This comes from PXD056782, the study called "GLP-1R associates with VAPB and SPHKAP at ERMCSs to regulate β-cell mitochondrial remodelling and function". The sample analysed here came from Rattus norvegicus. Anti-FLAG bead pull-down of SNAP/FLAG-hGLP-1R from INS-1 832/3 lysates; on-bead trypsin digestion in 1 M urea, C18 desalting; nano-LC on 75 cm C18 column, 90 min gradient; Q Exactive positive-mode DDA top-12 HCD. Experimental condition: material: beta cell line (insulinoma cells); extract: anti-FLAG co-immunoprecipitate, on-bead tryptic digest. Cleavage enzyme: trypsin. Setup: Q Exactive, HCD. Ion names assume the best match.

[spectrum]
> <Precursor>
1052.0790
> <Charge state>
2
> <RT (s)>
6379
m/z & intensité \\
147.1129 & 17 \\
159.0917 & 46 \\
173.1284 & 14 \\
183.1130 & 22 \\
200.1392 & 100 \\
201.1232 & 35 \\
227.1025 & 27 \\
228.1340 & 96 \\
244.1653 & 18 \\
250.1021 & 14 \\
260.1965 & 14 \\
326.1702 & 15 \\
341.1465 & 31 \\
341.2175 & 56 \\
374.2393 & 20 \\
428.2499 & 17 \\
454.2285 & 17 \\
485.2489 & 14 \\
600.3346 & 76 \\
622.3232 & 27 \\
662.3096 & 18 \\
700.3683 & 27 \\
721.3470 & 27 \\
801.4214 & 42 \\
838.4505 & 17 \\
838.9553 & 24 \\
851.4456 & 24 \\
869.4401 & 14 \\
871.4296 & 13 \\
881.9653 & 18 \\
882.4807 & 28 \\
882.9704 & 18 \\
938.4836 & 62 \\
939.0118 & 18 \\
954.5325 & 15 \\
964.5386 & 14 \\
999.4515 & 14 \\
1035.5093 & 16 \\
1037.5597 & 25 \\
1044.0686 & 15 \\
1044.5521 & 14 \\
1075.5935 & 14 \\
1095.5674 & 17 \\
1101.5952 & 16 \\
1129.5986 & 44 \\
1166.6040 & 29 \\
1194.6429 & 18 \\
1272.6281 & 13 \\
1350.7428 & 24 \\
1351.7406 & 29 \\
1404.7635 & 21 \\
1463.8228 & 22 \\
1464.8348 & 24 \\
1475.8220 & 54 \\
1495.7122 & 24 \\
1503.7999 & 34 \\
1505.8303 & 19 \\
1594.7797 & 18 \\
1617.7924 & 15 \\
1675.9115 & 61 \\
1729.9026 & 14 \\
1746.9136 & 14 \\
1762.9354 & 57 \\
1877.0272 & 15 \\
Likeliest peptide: unknown
Precursor neutral mass: 2102.143 Da